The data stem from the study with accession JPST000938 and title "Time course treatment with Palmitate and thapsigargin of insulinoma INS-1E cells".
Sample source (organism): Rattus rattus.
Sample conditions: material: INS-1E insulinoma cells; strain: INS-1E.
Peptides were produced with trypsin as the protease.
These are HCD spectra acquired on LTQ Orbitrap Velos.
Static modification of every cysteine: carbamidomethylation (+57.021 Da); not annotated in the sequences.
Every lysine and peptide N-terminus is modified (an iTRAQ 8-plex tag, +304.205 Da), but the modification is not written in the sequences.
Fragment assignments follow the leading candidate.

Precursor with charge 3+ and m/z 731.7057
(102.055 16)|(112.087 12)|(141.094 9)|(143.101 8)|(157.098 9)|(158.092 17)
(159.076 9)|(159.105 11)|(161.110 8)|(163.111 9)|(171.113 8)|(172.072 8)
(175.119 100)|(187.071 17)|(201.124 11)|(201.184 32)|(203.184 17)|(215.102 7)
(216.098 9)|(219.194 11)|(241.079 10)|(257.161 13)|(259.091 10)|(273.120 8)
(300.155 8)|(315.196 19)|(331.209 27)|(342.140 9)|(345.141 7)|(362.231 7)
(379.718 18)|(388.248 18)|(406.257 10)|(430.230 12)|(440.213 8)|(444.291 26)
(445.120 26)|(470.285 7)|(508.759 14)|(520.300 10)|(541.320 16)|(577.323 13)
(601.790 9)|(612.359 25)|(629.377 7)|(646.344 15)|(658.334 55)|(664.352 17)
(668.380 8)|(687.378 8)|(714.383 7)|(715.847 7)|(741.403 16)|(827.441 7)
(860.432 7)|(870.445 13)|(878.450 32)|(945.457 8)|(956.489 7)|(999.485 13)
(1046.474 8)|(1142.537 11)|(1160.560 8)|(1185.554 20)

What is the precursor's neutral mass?
Applying (m/z − 1.00728) × 3 yields 2192.095 Da.

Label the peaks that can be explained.
175.119  y1 +R
331.209  y3 +GV
629.377  y6 +AAR
315.196  y6^2+
379.718  y7^2+ +E
508.759  y9^2+ +EE
601.790  y11^2+ +GE
658.334  y12^2+ +L
715.847  y13^2+ +D
406.257  b1 +T
520.300  b2 +N
577.323  b3 +G
664.352  b4 +S
878.450  b6 +VD
158.092  y1-NH3
257.161  y2-NH3
470.285  y4-NH3
541.320  y5-NH3
612.359  y6-NH3
741.403  y7-NH3
870.445  y8-NH3
999.485  y9-NH3
1185.554  y11-NH3
646.344  b4-H2O
860.432  b6-H2O
1160.560  b9-NH3
157.098  int GV
159.076  int GE-CO
171.113  int LG
172.072  int NG
187.071  int GE
215.102  int VD
241.079  int EE-H2O
259.091  int EE
300.155  int LGE
102.055  imm E
112.087  imm R-NH3

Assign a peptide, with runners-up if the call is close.
TNGSVDLGEEEEAARGVR - 99%

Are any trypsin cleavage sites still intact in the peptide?
missed=1; after R15.

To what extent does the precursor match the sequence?
The calculated m/z equals 731.7065; accordingly, the error equals -1.1 ppm.

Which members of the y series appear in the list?
y1, y3, y6, y7, y9, y11, y12 and y13.

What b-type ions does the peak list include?
b1, b2, b3, b4 and b6.